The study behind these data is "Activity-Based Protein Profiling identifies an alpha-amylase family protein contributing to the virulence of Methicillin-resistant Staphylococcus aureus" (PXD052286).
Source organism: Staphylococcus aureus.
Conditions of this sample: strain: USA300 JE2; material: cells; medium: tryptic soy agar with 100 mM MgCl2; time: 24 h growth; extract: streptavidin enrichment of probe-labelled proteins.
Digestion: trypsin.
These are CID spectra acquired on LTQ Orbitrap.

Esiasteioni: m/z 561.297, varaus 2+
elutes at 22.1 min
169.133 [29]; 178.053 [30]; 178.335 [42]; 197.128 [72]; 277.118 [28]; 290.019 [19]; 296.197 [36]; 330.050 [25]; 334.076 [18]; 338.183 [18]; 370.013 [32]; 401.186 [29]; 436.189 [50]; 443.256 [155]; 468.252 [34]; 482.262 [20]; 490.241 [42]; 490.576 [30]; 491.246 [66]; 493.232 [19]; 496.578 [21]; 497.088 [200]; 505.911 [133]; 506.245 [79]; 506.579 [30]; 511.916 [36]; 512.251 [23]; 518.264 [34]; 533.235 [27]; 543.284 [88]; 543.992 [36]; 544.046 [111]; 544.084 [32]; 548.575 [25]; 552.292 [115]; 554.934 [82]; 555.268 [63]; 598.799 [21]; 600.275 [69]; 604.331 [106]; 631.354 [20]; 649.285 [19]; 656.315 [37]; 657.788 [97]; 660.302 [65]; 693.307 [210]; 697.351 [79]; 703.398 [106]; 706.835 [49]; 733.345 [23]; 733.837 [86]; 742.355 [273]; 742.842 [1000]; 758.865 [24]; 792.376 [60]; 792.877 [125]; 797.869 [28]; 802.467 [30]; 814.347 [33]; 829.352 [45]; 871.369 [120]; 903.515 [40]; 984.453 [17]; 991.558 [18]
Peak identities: b4-H2O = 401.186, y8-H2O 2+ = 443.256, y4 = 491.246, b5 = 518.264, prec-H2O 2+ = 552.292, y5 = 604.331, b6 = 631.354, y6 = 703.398, y7 = 802.467, y8 = 903.515
Rank 1: MSTVVLDTQK
Certainty: 0.85
Molecular formula: C47H84N12O17S
Theoretical neutral mass: 1120.5798 Da
Matched intensity: 15%
Precursor neutral mass: 1120.579 Da
Cleavage: one end was not made by the enzyme
Order not fixed by the main ion series: M1-S2, D7-K10